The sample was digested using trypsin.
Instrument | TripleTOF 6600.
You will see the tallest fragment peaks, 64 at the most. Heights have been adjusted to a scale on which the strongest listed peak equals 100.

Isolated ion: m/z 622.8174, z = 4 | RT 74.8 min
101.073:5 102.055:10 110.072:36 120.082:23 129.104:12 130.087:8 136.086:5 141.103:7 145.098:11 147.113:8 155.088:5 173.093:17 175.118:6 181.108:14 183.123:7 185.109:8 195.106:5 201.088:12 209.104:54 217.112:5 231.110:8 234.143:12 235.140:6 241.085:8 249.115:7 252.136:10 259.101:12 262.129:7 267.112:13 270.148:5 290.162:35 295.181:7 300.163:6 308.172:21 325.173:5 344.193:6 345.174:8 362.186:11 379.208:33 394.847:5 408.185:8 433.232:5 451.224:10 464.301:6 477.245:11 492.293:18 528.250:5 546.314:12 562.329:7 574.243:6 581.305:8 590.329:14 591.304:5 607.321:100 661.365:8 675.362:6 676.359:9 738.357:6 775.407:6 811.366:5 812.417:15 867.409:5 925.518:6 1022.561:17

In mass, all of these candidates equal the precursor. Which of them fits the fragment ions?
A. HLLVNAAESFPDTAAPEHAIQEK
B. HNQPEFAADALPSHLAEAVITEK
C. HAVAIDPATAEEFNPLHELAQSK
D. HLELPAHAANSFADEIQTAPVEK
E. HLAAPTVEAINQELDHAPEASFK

Select C (HAVAIDPATAEEFNPLHELAQSK). b and y ions matched in the spectrum: 2 for A, 3 for B, 14 for C, 4 for D and 1 for E.

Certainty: 99%
Ions assigned:
mz,ion
147.113,y1
234.143,y2
433.232,y4
546.314,y5
675.362,y6
812.417,y7
925.518,y8
1022.561,y9
209.104,b2
308.172,b3
379.208,b4
492.293,b5
607.321,b6
775.407,b8
130.087,y1-NH3
344.193,y3-H2O
345.174,y3-NH3
173.093,y3-NH3^2+
290.162,b3-H2O
181.108,a2
464.301,a5
201.088,AE internal
477.245,PLHE internal
590.329,PLHEL internal
661.365,PLHELA internal
102.055,imm. E
110.072,imm. H
120.082,imm. F